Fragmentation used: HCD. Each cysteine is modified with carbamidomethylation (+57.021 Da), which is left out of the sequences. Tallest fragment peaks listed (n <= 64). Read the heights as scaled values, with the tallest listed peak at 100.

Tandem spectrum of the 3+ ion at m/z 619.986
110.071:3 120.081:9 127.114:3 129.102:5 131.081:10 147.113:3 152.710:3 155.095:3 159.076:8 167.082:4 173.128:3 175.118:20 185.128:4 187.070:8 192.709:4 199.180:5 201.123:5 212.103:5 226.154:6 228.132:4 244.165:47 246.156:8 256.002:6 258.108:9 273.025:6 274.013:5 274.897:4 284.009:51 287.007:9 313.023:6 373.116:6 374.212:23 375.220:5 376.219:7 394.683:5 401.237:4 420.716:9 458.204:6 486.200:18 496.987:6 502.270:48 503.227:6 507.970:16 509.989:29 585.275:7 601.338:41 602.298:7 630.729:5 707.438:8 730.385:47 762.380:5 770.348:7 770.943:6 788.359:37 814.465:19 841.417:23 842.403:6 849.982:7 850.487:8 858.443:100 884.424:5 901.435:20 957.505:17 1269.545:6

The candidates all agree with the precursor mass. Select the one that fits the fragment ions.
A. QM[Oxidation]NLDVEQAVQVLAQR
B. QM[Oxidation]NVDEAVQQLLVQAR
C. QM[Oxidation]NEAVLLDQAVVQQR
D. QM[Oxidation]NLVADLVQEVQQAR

QM[Oxidation]NLVADLVQEVQQAR (D).

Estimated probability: 0.99
Explained peaks:
int. AD-CO 159.076
y1 175.118
int. AD 187.070
b2-CH4SO 212.103
int. NL 228.132
y2 246.156
int. QE 258.108
b3-NH3 373.116
y3 374.212
y7-H2O++ 420.716
b4-NH3 486.200
y4 502.270
b4 503.227
b5-NH3 585.275
y5 601.338
b5 602.298
y6 730.385
b7-H2O 770.348
b7 788.359
y7-NH3 841.417
y7 858.443
b8-NH3 884.424
b8 901.435
y8 957.505